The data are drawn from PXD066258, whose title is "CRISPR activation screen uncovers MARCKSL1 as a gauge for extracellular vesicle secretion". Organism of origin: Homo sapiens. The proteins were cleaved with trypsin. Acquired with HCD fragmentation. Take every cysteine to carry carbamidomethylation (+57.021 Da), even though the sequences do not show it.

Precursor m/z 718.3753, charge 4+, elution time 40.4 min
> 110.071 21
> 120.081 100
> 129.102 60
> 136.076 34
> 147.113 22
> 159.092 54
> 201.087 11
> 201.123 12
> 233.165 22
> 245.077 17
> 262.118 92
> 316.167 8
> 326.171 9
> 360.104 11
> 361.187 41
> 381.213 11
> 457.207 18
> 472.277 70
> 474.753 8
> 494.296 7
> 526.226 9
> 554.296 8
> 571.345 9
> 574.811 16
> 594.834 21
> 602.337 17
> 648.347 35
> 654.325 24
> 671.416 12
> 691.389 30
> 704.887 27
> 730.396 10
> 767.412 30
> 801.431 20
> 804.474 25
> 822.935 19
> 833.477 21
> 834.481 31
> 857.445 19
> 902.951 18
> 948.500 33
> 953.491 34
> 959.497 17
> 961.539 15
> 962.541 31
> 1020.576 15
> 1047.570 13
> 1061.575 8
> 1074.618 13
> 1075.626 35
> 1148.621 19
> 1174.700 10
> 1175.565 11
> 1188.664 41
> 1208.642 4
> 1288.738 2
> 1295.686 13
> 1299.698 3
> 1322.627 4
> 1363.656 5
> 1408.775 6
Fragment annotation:
y5	602.337
y6	730.396
y7	801.431
y8	948.500
y8 2+	474.753
y9	1047.570
y10	1148.621
y10 2+	574.811
y11	1295.686
y11 2+	648.347
y12	1408.775
y12 2+	704.887
b7	691.389
b8	804.474
b13	1363.656
b18-NH3 2+	953.491
internal-DED	360.104
imm. H	110.071
imm. F	120.081
Candidate peptides:
1. ALAHQLGLAEDEDVLFTVFAQGQKNR: 0.90
Mods: none; Chemical formula: C127H200N36O40; Calculated monoisotopic mass: 2869.4723 Da; Precursor error: -0.1 ppm; Explained intensity: 33%; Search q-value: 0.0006; Protein: Plexin-A1 (PLXNA1, Q9UIW2); Protein positions: 323-348; Neutral mass: 2869.472 Da; Order not fixed by the main ion series: A1-G7, A9-D13, G22-R26